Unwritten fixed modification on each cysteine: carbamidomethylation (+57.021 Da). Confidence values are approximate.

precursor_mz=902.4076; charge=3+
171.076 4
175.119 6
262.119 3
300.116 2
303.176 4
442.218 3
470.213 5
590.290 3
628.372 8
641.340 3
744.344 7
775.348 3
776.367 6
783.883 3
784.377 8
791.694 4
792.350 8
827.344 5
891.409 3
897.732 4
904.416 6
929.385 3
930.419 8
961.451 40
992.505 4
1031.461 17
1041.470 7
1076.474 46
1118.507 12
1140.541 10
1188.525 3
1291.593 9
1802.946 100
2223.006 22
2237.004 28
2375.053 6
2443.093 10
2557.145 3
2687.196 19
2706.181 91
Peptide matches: {"FNAHGDANTIVCNSKDGGAWGTEQR": "99%"}
Chemical formula: C112H169N37O40S | Monoisotopic mass: 2704.2048 Da | Intensity explained: 32% | Backbone bonds with an ion: 14 of 24 | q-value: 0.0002 | Protein: Galectin-1 (LGALS1, P09382) | Protein's organism: Homo sapiens | Measured neutral mass: 2704.201 Da
Matched peaks: y1 = 175.119, b2 = 262.119, y2 = 303.176, a4 = 442.218, b4 = 470.213, y5 = 590.290, y6 = 776.367, y22+++ = 791.694, b8 = 827.344, y8 = 904.416, y9 = 961.451, b10 = 1041.470, y10 = 1076.474, y21++ = 1118.507, b11 = 1140.541, y12 = 1291.593

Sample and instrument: Sampled organism(s): Homo sapiens. FFPE kidney sections on PEN slides, deparaffinized; glomeruli laser-microdissected; proteins extracted by heating at 98°C in Tris/zwittergent, reduced with TCEP, alkylated with iodoacetamide, digested with trypsin/LysC; label-free LC-MS/MS on Q Exactive. Sample conditions: material: kidney glomeruli (laser-microdissected, FFPE biopsy); clinical group: minimal change disease. Protein cleavage by trypsin. Note that the instrument was Q Exactive.